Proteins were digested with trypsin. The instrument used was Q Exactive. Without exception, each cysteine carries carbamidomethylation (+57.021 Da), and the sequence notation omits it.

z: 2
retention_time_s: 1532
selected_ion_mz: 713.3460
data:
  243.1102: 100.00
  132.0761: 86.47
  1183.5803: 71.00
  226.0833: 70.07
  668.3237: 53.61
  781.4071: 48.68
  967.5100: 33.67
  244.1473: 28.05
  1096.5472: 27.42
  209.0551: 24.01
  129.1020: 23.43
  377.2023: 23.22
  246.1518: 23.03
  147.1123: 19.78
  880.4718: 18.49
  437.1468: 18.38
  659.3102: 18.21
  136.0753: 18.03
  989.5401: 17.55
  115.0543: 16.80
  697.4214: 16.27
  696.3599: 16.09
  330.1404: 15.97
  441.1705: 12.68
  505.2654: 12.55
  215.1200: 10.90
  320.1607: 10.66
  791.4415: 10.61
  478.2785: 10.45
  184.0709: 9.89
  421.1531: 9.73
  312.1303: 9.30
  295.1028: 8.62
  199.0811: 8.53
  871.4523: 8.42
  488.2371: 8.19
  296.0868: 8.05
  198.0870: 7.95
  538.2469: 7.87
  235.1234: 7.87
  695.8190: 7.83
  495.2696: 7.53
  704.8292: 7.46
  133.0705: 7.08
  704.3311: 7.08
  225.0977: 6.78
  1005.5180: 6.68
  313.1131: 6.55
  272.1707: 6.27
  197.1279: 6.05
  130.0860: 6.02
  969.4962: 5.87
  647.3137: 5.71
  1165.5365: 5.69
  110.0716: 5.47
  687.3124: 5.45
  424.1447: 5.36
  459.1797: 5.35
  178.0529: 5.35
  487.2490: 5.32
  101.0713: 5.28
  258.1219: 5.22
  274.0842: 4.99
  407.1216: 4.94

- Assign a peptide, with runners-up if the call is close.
  NQSESVIYQTEK
Chance of being right: 0.99
Could also be: none in contention

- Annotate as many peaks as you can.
  - y1, 147.11
- y3, 377.20
- y4, 505.27
- y5, 668.32
- y6, 781.41
- y7, 880.47
- y8, 967.51
- y9, 1096.55
- y10, 1183.58
- b2, 243.11
- b3, 330.14
- b4, 459.18
- y1-H2O, 129.10
- y1-NH3, 130.09
- y4-H2O, 487.25
- y4-NH3, 488.24
- y11-H2O²⁺, 647.31
- b2-H2O, 225.10
- b2-NH3, 226.08
- b3-H2O, 312.13
- b3-NH3, 313.11
- b4-H2O, 441.17
- precursor-H2O²⁺, 704.33
- precursor-NH3²⁺, 704.83
- imm Q, 101.07
- imm Y, 136.08

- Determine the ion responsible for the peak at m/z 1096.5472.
  m/z 1096.5472 represents y9, namely the last 9 residues (ESVIYQTEK), charge 1+.

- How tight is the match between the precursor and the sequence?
  Using the theoretical m/z of 713.3464, one obtains an error of -0.6 ppm.